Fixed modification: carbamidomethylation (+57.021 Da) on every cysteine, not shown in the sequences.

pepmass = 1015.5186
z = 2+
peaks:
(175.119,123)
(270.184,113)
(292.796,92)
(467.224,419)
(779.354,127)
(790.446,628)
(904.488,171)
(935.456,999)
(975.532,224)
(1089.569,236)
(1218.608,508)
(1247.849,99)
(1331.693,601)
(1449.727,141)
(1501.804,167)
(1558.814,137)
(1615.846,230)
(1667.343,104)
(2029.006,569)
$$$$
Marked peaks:
* 175.119 = y1+
* 467.224 = y3+
* 790.446 = y6+
* 904.488 = y7+
* 975.532 = y8+
* 1089.569 = y9+
* 1218.608 = y10+
* 1331.693 = y11+
* 1501.804 = y13+
* 1558.814 = y14+
* 1615.846 = y15+
Hits:
1. VGGGGSGGGLLENANPLIYER (99%)
Modified residues: none
Chemical formula: C87H140N26O30
Precursor mass error: -0.1 ppm
Share of listed intensity explained: 61%
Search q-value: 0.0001
Source protein: Cytosolic iron-sulfur assembly component 2B (Ciao2b, Q9D187)
Residues: 2-22
Species: Mus musculus
Order not shown by the fragments: V1-S6, G9-L10, P16-I18, Y19-E20

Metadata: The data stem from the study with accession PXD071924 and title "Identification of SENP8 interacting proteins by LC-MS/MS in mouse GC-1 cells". The sample comes from Mus musculus. Conditions of this sample: strain: GC-1 spermatogonial cell line; material: cell lysate; extract: anti-Flag immunoprecipitation, in-gel digest. Protein cleavage by trypsin. These spectra were measured on Orbitrap Fusion Lumos. Fragments with a clear isotope pattern were recalculated as singly charged ions.